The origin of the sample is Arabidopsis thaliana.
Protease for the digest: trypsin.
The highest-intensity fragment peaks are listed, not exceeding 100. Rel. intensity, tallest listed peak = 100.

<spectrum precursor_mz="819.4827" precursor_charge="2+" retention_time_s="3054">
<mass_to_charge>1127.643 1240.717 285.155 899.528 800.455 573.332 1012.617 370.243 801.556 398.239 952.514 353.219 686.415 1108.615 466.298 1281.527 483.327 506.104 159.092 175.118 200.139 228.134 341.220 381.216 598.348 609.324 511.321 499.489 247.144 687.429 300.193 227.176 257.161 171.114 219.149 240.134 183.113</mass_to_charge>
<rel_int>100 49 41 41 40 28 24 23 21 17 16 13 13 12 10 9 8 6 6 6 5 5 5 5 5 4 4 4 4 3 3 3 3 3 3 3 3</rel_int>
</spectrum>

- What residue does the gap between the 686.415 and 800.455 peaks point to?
  A difference of 114.040 is observed; it matches asparagine (N), residue mass 114.043.

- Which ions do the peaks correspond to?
  y10 at 1127.643, y11 at 1240.717, b3 at 285.155, y8 at 899.528, y7 at 800.455, y5 at 573.332, y9 at 1012.617, a4 at 370.243, b4 at 398.239, y6 at 686.415, a5 at 483.327, y1 at 175.118, NL-CO internal at 200.139, NL internal at 228.134, NLI internal at 341.220, b4-NH3 at 381.216, b6-NH3 at 609.324, b5 at 511.321, LI internal at 227.176, a3 at 257.161, b2 at 171.114

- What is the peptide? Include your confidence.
  LGNLIDLVNLPSTLR, high, 99%